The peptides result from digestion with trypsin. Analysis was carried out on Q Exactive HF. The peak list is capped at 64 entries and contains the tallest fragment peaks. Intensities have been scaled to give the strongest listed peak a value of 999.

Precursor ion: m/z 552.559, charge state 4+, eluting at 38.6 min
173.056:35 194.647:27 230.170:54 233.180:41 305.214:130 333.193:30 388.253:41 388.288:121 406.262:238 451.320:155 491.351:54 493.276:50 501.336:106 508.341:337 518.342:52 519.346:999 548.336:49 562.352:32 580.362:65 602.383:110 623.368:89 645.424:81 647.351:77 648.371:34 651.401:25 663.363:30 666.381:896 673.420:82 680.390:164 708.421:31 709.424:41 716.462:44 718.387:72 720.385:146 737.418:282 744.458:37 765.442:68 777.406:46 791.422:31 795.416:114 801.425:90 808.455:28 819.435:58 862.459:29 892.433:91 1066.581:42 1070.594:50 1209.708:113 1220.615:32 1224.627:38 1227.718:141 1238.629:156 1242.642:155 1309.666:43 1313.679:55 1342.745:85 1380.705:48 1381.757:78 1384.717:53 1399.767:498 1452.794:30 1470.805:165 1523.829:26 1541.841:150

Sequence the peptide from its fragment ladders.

Precursor m/z 552.559 at 4+ works out to 2206.207 Da neutral mass.

y ladder (C-terminus first), start = water + proton (19.018):
y1 451.320: +432.302 = K(+304.21)
y2 508.341: +57.021 = G
y3 623.368: +115.027 = D
y4 680.390: +57.022 = G
y5 795.416: +115.026 = D
y6 1227.718: +432.302 = K(+304.21)
y7 1342.745: +115.027 = D
y8 1399.767: +57.022 = G
y9 1470.805: +71.038 = A
y10 1541.841: +71.036 = A
Taking the last y ion from MH+ leaves 665.37 = residues left unassigned

b ladder, starting at 1.007 for a proton, read from the N-terminus:
b1 406.262: +405.255 = T with the terminal +304.21
b2 519.346: +113.084 = L/I
b3 666.381: +147.035 = M(+15.99)
b4 737.418: +71.037 = A
b5 808.455: +71.037 = A

Match: [+304.2071]-TLM[+15.9949]AAGDK[+304.2071]DGDGK[+304.2071], calculated mass 2206.209 Da. The mass differences alone cannot distinguish L from I.

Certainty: very strong, 99%
Fragment matches:
mz,ion
451.320,y1 +K[+304.2071]
508.341,y2 +G
623.368,y3 +D
680.390,y4 +G
795.416,y5 +D
1227.718,y6 +K[+304.2071]
1342.745,y7 +D
1399.767,y8 +G
1470.805,y9 +A
1541.841,y10 +A
406.262,b1 +[+304.2071]-T
519.346,b2 +L
666.381,b3 +M[+15.9949]
737.418,b4 +A
808.455,b5 +A
663.363,y4-NH3
777.406,y5-H2O
1209.708,y6-H2O
1381.757,y8-H2O
1452.794,y9-H2O
1523.829,y10-H2O
501.336,b2-H2O
602.383,b3-CH4SO
648.371,b3-H2O
673.420,b4-CH4SO
744.458,b5-CH4SO
491.351,a2
709.424,a4
173.056,int GD
548.336,int DK[+304.2071]
720.385,int GDK[+304.2071]D
305.214,tag ion